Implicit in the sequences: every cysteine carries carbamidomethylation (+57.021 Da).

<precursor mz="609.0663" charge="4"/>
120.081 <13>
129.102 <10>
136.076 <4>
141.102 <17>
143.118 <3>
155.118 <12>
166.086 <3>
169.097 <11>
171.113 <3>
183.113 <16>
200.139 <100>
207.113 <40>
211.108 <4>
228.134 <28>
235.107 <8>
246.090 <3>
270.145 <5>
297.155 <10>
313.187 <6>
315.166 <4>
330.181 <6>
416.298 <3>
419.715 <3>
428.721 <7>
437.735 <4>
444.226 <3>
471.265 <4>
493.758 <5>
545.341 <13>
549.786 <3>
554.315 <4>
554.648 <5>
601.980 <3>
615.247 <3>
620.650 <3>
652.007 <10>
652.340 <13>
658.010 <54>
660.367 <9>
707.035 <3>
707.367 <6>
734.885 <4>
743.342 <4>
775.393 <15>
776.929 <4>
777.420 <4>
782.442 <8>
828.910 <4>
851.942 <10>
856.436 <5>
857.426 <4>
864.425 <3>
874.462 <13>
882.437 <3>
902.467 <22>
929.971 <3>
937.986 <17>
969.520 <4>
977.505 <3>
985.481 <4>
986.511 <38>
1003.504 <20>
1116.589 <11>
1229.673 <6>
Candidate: NISFPATGCQKLIEVDDERKL 0.99
Mods: only the fixed ones
Precursor mass error: -0.4 ppm
Bonds covered: 14 of 20
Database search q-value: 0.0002
Source protein: Small ribosomal subunit protein eS6 (RPS6, P62753)
Fragment ions: {"F immonium": 120.081, "int PA-CO": 141.102, "int PA": 169.097, "a2": 200.139, "int SF-CO": 207.113, "b2-NH3": 211.108, "b2": 228.134, "int SF": 235.107, "int PAT": 270.145, "b3-H2O": 297.155, "b3": 315.166, "y3": 416.298, "y7^2": 437.735, "b4-H2O": 444.226, "y4": 545.341, "y15^3": 601.980, "y17^3": 658.010, "y5": 660.367, "y18^3": 707.035, "b13-NH3^2": 707.367, "y6": 775.393, "y14^2": 851.942, "y7": 874.462, "y15^2": 902.467, "y16^2": 937.986, "y17-H2O^2": 977.505, "y17^2": 986.511, "y8": 1003.504, "y9": 1116.589, "y10": 1229.673}

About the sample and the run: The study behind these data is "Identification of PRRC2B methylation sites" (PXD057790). This sample is of Homo sapiens origin. Experimental condition: strain: HEK 293T; extract: chymotrypsin digest. The peptides result from digestion with chymotrypsin. Peptides were fragmented with HCD and the spectra were recorded on Q Exactive.